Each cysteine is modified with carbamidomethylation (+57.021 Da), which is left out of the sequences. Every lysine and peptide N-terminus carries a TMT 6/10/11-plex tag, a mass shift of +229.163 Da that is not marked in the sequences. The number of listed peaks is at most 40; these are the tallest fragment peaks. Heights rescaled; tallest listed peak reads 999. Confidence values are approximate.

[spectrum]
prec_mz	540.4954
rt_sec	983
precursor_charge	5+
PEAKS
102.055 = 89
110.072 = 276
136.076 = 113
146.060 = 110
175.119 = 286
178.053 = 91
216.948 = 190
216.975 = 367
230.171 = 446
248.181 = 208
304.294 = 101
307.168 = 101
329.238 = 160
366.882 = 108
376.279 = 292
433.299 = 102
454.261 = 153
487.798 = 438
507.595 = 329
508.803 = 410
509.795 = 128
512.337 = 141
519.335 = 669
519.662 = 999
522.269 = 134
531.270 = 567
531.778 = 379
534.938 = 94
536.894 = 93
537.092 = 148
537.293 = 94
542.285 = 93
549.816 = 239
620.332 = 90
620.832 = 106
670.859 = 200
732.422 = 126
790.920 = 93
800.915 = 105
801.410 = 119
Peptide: SHTGEKPYTCKECGK
P(correct): 90%
Mods: only the fixed ones | Formula: C105[13C]16H196N26[15N]4O34S2 | Precursor mass error: +0.6 ppm | Explained intensity: 31% | Protein match: Zinc finger protein 260 (Znf260, Q62981) | Residues: 236-250 | Organism: Rattus norvegicus | Stretches of unproven order: S1-H2, T3-K6, P7-Y8, C10-C13
Annotation:
376.279,y1
433.299,y2
620.332,y6++
670.859,y7++
800.915,y9++
454.261,b2
549.816,b6++
366.882,b6+++
537.293,b3-H2O
801.410,b10-H2O++
536.894,precursor-H2O^5
537.092,precursor-NH3^5
102.055,imm(E)
110.072,imm(H)
136.076,imm(Y)
230.171,intact tag
620.832,y6++ 13C

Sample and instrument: Sampled organism(s): Rattus norvegicus. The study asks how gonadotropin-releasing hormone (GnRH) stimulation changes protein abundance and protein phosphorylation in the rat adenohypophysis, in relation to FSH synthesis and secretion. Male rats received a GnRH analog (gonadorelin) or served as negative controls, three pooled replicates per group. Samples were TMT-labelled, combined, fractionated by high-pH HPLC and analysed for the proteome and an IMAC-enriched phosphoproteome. Sample details: material: adenohypophysis; multiplexed conditions: negative control and GnRH (gonadorelin) treated. The digestion used trypsin. Instrument: Q Exactive HF (fragmentation by HCD).